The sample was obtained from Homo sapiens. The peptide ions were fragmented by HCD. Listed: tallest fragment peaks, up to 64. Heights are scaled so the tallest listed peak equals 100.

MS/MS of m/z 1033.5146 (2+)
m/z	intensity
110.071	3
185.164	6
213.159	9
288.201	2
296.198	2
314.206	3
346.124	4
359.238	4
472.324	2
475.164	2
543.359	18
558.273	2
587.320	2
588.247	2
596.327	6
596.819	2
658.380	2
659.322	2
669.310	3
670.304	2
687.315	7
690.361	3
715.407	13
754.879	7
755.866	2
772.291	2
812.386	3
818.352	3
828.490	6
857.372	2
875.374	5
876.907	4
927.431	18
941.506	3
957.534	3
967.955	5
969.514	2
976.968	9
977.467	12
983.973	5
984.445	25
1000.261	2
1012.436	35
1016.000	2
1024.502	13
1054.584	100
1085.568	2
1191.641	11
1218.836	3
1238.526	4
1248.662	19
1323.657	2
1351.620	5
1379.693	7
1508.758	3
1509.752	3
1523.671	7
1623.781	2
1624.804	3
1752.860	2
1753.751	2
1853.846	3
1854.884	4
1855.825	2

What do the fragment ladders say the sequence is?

With m/z 1033.5146 and charge 2+, the precursor has a neutral mass of 2065.015 Da.

y series read C-terminus first; origin at water plus a proton (19.018):
y2 288.201: +269.183 = a gap, perhaps L/I + R
y3 359.238: +71.037 = A
y4 472.324: +113.086 = L/I
y5 543.359: +71.035 = A
y6 658.380: +115.021 = D
y7 715.407: +57.027 = G
y8 828.490: +113.083 = L/I
y9 957.534: +129.044 = E
y10 1054.584: +97.050 = P
y11 1191.641: +137.057 = H
y12 1248.662: +57.021 = G
y13 1379.693: +131.031 = M
y15 1623.781: +244.088 = a gap, perhaps D + E, or M(+15.99) + P
Beyond the last y ion, up to the whole peptide (MH+): 442.24 = an unread stretch

From the N-terminus, the b series, with one proton (1.007) as its origin:
b2 213.159: +212.152 = a gap, perhaps L/I + V
b3 314.206: +101.047 = T
b5 558.273: +244.067 = a gap, perhaps D + E
b6 687.315: +129.042 = E
b7 818.352: +131.037 = M
b8 875.374: +57.022 = G
b9 1012.436: +137.062 = H
b11 1238.526: +226.090 = a gap, perhaps E + P
b12 1351.620: +113.094 = L/I
b14 1523.671: +172.051 = a gap, perhaps D + G

b 314.206 plus y 1623.781 differs from the neutral mass plus two protons by 129.04 = E
b 558.273 plus y 1623.781 differs from the neutral mass plus two protons by 115.02 = D

These steps get as far as [gap 212.152]TEDEMGHPELGDALA[gap 269.183], leaving the gaps open. L stands for leucine or isoleucine, which have the same mass.

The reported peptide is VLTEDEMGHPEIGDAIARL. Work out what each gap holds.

The gap of 212.152 is VL, calculated 212.152.
The gap of 269.183 is RL, calculated 269.185.
Peptide mass: 2065.015 Da (calculated).

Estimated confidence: firm
Interpreted peaks:
m/z 110.07: imm(H)
m/z 185.16: a2
m/z 213.16: b2
m/z 288.20: y2
m/z 296.20: b3-H2O
m/z 314.21: b3
m/z 346.12: int TED
m/z 359.24: y3
m/z 472.32: y4
m/z 475.16: int TEDE
m/z 543.36: y5
m/z 558.27: b5
m/z 587.32: y11-H2O(2+)
m/z 596.33: y11(2+)
m/z 658.38: y6
m/z 659.32: a6
m/z 669.31: b6-H2O
m/z 687.32: b6
m/z 690.36: y13(2+)
m/z 715.41: y7
m/z 754.88: y14(2+)
m/z 812.39: y15(2+)
m/z 818.35: b7
m/z 828.49: y8
m/z 857.37: b8-H2O
m/z 875.37: b8
m/z 876.91: y16(2+)
m/z 927.43: y17(2+)
m/z 957.53: y9
m/z 967.96: b18(2+)
m/z 983.97: y18(2+)
m/z 984.45: a9
m/z 1012.44: b9
m/z 1024.50: p-H2O(2+)
m/z 1054.58: y10
m/z 1191.64: y11
m/z 1238.53: b11
m/z 1248.66: y12
m/z 1351.62: b12
m/z 1379.69: y13
m/z 1508.76: y14
m/z 1509.75: y14 isotope
m/z 1523.67: b14
m/z 1623.78: y15
m/z 1853.85: y17